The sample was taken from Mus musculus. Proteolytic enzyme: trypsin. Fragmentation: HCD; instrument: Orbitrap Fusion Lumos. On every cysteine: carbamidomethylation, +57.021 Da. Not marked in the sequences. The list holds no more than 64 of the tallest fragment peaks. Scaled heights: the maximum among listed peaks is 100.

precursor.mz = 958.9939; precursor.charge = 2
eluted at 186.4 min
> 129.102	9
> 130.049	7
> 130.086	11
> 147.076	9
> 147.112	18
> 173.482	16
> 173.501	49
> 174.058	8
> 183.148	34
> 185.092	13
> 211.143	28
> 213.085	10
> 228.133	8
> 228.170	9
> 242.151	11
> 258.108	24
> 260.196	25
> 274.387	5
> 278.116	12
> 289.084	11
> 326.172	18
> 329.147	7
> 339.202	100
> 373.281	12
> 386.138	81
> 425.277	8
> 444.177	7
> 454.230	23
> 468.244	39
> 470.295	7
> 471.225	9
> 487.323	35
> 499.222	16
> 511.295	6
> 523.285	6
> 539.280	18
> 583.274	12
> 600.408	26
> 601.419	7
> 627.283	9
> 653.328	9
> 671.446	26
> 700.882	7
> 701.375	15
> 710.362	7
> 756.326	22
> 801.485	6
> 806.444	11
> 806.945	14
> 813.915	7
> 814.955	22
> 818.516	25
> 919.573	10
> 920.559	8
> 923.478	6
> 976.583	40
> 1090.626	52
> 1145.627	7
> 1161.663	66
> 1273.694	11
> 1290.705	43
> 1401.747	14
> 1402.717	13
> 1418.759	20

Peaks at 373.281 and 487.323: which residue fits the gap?
The gap comes to 114.042. The residue that fits is asparagine (N), residue mass 114.043.

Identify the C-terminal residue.
Residue: lysine (K).

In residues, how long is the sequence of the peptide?
17 residues long.

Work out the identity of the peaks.
147.112: y1, 260.196: y2, 373.281: y3, 487.323: y4, 600.408: y5, 671.446: y6, 818.516: y7, 976.583: y9, 1090.626: y10, 1161.663: y11, 1290.705: y12, 1418.759: y13, 814.955: y15^2, 174.058: b1, 289.084: b2, 386.138: b3, 499.222: b4, 627.283: b5, 756.326: b6, 129.102: y1-H2O, 130.086: y1-NH3, 470.295: y4-NH3, 801.485: y7-NH3, 1401.747: y13-NH3, 700.882: y13-H2O^2, 701.375: y13-NH3^2, 806.444: y15-NH3^2, 471.225: a4, 183.148: PL-CO internal, 185.092: DP-CO internal, 211.143: PL internal, 213.085: DP internal, 228.133: LN internal, 242.151: LQ internal, 258.108: QE internal, 326.172: DPL internal, 329.147: QEA internal, 339.202: PLQ internal, 454.230: DPLQ internal, 468.244: PLQE internal, 539.280: PLQEA internal, 653.328: PLQEAN internal, 806.945: y15-NH3^2 M+1

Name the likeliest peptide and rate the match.
[Acetyl]-MDPLQEANGTFALNLLK, 99%